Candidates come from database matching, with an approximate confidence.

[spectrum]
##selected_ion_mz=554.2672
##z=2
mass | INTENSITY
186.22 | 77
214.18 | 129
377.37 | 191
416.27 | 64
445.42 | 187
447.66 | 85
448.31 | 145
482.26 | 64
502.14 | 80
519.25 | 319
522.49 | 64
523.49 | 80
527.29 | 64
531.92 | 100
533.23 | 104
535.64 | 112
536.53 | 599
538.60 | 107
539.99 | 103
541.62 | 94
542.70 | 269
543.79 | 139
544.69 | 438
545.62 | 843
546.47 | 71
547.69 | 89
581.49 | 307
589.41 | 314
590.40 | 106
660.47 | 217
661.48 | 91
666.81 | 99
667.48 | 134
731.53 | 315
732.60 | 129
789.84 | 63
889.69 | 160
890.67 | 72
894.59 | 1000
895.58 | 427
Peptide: NVYAAPADMR (0.90)
Mods: none
Molecular formula: C47H74N14O15S
Theoretical neutral mass: 1106.5179 Da
Intensity explained: 53%
Backbone bonds with an ion: 4 of 9
Neutral mass: 1106.520 Da
Order not shown by the fragments: N1-V2, P6-R10
Matched peaks: 186.22 a2, 214.18 b2, 377.37 b3, 448.31 b4, 519.25 b5, 545.62 parent-H2O^2+, 589.41 y5, 590.40 y5 13C, 660.47 y6, 661.48 y6 13C, 731.53 y7, 732.60 y7 13C, 894.59 y8, 895.58 y8 13C

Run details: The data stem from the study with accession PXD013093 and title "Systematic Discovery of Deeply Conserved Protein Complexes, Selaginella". The sample was obtained from Selaginella moellendorffii. Sample conditions: run type: fraction series; material: green tissue; extract: native protein extract, size exclusion chromatography; fraction: SEC fraction 26. Proteins were proteolysed with trypsin. Source instrument: Orbitrap Fusion Lumos. Fragments were measured at unit resolution, so match them within 0.5 m/z.